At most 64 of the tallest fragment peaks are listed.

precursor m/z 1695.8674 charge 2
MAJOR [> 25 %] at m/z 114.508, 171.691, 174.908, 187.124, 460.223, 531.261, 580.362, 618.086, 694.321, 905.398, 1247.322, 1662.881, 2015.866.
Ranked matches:
* (+43.01)-MITAAYVPLPTYHNLFPDSMTATQLLVPSR 0.30
Identified fragments:
b4	460.223
b5	531.261
b6	694.321
y15	1662.881

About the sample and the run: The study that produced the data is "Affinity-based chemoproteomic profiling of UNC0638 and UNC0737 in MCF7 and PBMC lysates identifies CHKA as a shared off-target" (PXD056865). Organism: Homo sapiens. Sample conditions: strain: MCF7; material: whole cell lysate; extract: affinity pull-down on immobilised UNC0965 (biotinylated UNC0638). Enzymatic digestion was performed using trypsin. Instrument | Q Exactive. Charge deconvolution was applied to those fragments whose charge was readable.